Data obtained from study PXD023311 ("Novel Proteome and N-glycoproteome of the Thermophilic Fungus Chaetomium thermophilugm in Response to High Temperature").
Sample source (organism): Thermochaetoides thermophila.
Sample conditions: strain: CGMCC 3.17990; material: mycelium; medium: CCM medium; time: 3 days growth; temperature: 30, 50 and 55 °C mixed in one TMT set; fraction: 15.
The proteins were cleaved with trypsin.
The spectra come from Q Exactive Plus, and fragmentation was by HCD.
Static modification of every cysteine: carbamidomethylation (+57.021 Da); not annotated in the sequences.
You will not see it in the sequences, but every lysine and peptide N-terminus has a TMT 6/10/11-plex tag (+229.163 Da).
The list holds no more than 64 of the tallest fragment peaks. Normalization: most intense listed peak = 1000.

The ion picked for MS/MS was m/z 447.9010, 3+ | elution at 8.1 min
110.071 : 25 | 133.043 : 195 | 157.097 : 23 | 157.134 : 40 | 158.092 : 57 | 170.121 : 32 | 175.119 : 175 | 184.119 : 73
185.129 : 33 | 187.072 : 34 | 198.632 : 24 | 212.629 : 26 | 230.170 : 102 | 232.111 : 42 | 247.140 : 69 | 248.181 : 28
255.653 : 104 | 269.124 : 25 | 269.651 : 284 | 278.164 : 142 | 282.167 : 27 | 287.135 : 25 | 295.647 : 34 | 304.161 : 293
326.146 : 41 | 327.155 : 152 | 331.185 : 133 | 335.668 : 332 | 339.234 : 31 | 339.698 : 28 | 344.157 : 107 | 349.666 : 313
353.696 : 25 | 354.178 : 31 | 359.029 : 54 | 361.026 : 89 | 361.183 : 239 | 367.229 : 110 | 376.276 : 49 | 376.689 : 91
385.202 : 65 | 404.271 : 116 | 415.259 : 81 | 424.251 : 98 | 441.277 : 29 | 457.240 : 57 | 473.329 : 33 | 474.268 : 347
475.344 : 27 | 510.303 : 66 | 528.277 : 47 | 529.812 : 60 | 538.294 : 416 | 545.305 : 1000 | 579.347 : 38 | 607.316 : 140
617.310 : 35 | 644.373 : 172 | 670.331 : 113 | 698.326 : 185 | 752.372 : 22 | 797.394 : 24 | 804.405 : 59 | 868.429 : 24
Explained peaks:
ion	m/z
H immonium	110.071
C(cam) immonium	133.043
int AL-CO	157.134
y1-NH3	158.092
y1	175.119
b1(2+)	184.119
int AL	185.129
int GE	187.072
b2(2+)	212.629
tag ion	230.170
b3(2+)	269.651
y2-NH3	287.135
y2	304.161
a1	339.234
y3-NH3	344.157
b4(2+)	349.666
y3	361.183
b1	367.229
b2	424.251
y4-NH3	457.240
y4	474.268
a3	510.303
y5-NH3	528.277
b3	538.294
y5	545.305
y6	644.373
a4	670.331
b4	698.326
b5	797.394
y7	804.405
b6	868.429
Top candidate: HGNCVALGER, 99%
Modifications: only the fixed ones
Elemental formula: C52[13C]4H93N18[15N]O17S
Matched intensity: 68%
Backbone bonds with an ion: 9 of 9
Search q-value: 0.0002
From protein: Acetyl-CoA hydrolase (CTHT_0015140, G0S1X1)